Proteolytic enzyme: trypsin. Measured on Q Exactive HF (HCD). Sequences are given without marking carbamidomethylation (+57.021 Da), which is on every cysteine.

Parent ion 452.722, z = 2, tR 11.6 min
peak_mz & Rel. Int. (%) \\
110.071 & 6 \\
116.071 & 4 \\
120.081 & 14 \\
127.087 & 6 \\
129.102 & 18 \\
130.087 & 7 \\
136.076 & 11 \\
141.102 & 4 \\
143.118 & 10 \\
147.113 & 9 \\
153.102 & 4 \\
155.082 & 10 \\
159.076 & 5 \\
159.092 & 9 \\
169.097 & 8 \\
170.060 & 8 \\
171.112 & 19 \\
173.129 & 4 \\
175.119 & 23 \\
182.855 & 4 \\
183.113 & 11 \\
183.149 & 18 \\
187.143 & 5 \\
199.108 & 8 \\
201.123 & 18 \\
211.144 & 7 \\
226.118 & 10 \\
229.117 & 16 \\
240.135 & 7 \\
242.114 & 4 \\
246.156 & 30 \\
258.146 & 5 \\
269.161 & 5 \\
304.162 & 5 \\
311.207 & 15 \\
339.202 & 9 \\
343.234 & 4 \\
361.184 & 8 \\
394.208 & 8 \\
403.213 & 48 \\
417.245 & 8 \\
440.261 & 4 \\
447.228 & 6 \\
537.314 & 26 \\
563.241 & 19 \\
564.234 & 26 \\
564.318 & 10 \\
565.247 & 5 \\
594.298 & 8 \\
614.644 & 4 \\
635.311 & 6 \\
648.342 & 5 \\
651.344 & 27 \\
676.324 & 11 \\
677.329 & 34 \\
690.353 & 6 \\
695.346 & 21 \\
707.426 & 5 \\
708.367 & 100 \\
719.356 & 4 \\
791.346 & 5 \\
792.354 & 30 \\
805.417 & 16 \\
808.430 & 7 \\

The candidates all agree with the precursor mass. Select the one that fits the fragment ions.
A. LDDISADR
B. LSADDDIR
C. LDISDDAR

C
b and y ions with a match: 5 for A, 3 for B and 7 for C.

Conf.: confident, 99%
Identified fragments: y1 (175.119), a2 (201.123), b2 (229.117), y2 (246.156), y3 (361.184), y5 (563.241), y6 (676.324), y7 (791.346)